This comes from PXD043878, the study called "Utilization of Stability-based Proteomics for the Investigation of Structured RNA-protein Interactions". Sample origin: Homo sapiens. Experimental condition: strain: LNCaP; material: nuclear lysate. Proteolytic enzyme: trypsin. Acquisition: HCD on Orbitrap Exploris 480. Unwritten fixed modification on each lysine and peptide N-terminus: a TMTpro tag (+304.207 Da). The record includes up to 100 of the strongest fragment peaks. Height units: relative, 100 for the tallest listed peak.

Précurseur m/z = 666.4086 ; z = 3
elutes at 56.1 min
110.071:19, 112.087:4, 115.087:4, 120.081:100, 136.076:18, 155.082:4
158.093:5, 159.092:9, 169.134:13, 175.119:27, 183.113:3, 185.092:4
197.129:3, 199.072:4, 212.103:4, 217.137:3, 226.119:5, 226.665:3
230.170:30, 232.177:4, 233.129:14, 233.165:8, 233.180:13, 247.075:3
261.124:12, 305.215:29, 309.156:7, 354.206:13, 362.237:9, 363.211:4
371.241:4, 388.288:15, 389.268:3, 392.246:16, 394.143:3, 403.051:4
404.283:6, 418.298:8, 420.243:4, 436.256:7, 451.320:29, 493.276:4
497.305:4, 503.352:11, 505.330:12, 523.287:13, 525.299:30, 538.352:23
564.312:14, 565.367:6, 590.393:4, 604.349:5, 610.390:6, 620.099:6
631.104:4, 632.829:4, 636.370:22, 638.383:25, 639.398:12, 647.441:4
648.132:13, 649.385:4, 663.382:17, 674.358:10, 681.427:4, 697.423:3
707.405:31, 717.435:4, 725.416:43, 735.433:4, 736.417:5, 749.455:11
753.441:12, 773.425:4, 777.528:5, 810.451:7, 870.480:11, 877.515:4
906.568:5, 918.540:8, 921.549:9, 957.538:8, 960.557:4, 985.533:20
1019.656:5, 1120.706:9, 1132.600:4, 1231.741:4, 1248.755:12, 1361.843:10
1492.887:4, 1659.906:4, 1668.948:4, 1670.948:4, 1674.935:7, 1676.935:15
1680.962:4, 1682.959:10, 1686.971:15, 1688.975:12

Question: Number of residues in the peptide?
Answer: 12 residues in total.

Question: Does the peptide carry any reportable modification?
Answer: No, there is none to report.

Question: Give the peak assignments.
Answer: {"y1": 175.12, "y4": 777.53, "y4++": 389.27, "y5": 906.57, "y6": 1019.66, "y7": 1120.71, "y8": 1248.76, "y9": 1361.84, "y9++": 681.43, "y10": 1492.89, "b1": 392.25, "b2": 505.33, "b3": 636.37, "b4": 749.46, "b5": 877.52, "y1-NH3": 158.09, "y2-NH3": 590.39, "y8-NH3": 1231.74, "b6-H2O": 960.56, "immonium R-NH3": 112.09, "cleaved tag": 305.22}

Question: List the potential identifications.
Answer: SLMIQTLEAVKR
Chance of being right: 99%

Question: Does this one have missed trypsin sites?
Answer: 1 in total, after K11.

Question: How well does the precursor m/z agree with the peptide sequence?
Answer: +2.0 ppm, based on a calculated m/z of 666.4073.